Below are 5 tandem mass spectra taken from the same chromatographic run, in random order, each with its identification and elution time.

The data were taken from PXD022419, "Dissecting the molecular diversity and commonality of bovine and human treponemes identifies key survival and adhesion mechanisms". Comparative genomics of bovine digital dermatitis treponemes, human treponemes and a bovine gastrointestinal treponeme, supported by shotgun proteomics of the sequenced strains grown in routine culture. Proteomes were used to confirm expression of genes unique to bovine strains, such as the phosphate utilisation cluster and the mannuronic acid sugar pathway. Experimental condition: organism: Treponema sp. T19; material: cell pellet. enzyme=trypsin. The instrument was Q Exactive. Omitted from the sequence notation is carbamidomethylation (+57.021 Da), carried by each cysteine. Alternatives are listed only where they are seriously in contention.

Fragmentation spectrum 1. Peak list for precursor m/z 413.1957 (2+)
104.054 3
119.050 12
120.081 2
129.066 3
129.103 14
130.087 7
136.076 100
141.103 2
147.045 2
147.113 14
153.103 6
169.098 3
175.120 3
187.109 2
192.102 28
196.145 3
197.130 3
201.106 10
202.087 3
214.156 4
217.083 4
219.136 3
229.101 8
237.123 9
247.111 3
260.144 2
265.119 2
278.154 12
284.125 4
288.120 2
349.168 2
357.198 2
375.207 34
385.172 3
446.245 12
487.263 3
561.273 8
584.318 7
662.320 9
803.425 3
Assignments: imm Y (136.076); y3 (375.207); y1 (147.113); y1-H2O (129.103); y4 (446.245); y2 (278.154); PM-CO internal (201.106); y6 (662.320); a2 (237.123); PM internal (229.101); y5 (561.273); y1-NH3 (130.087); TD internal (217.083); DAP internal (284.125); imm M (104.054); b2-H2O (247.111); TDAP internal (385.172); AP internal (169.098); AP-CO internal (141.103); y3-H2O (357.198); b2 (265.119); TDA internal (288.120); y2-H2O (260.144)
Likeliest peptide: YTDAPMK
Reliability: 99%
Elution time: 21.1 minutes

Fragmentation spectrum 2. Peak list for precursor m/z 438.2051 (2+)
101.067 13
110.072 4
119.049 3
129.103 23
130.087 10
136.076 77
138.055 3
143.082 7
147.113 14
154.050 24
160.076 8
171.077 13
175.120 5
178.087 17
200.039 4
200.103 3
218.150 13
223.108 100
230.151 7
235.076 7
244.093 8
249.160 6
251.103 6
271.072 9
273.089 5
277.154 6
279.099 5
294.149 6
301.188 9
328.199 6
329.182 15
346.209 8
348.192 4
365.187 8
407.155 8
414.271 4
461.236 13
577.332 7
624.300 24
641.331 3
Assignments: a2 (223.108); imm Y (136.076); y5 (624.300); y1-H2O (129.103); y3-NH3 (329.182); y1 (147.113); y4 (461.236); y2 (218.150); y1-NH3 (130.087); YDQ internal (407.155); DQ internal (244.093); y3 (346.209); y3-H2O (328.199); b2 (251.103); YD internal (279.099); QA internal (200.103)
Likeliest peptide: SYYDQAK as its M+1 isotope
Reliability: 90%
Other contenders: SM(ox)YLAM(ox)K, 5%
The evidence is split between these peptides.
Elution time: 22.0 minutes

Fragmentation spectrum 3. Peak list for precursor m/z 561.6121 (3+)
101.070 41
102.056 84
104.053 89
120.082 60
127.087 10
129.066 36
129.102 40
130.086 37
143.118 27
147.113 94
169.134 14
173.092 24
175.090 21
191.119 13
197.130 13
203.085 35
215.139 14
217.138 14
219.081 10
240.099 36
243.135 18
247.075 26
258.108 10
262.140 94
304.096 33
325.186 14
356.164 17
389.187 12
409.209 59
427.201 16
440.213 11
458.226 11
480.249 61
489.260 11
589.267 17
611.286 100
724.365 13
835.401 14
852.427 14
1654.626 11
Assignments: y5 (611.286); y2 (262.140); y1 (147.113); imm M (104.053); imm E (102.056); y4 (480.249); imm F (120.082); y3 (409.209); imm Q (101.070); y1-H2O (129.102); y1-NH3 (130.086); EQ-H2O internal (240.099); MA internal (203.085); b3 (304.096); b2 (247.075); TA internal (173.092); MA-CO internal (175.090); LE internal (243.135); b6 (589.267); y7 (852.427); IT internal (215.139); y7-NH3 (835.401); y6 (724.365); IT-H2O internal (197.130); EQ internal (258.108); a2 (219.081)
Likeliest peptide: MDGITALEQIMAFDK
Reliability: 99%
Elution time: 94.3 minutes

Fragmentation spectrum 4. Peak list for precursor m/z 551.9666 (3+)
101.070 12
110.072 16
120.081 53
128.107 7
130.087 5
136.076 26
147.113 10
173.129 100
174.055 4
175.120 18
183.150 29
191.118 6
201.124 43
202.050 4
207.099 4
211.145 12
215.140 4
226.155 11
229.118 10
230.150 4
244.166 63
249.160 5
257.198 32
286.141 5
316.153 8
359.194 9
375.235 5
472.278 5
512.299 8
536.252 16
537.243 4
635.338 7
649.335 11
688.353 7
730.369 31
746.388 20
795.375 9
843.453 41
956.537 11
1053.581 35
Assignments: y2 (244.166); imm F (120.081); imm Y (136.076); y2-H2O (226.155); y1 (147.113); b3 (359.194); b5 (635.338); y6 (688.353); b4 (472.278); y1-NH3 (130.087); b2 (230.150)
Likeliest peptide: TKEIYLAFDTIDPK
Reliability: 95%
Probable second peptide in the scan: TVDIGNPILSMHSIR (3+, m/z 551.63): y1 (175.120); b2 (201.124); b3 (316.153); y3 (375.235); y4 (512.299); y6 (730.369); y7 (843.453); y8 (956.537)
Elution time: 87.5 minutes

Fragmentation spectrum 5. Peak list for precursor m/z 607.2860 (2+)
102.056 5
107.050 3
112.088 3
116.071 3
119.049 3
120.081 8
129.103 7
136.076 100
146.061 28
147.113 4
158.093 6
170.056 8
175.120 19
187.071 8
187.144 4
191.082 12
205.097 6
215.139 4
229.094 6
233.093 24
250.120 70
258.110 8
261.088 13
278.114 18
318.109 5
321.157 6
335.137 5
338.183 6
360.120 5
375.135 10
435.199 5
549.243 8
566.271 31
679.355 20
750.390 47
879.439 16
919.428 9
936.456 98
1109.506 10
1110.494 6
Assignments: imm Y (136.076); y8 (936.456); a2 (250.120); y6 (750.390); y4 (566.271); y5 (679.355); y1 (175.120); b2 (278.114); y7 (879.439); b2-NH3 (261.088); y8-NH3 (919.428); GEA internal (258.110); y4-NH3 (549.243); GE internal (187.071); y2-NH3 (321.157); NN internal (229.094); y1-NH3 (158.093); y2 (338.183); y3-NH3 (435.199); b3 (335.137); imm E (102.056); b3-NH3 (318.109); imm R-NH3 (112.088)
Likeliest peptide: NYGEAINNYR
Reliability: 99%
Elution time: 33.8 minutes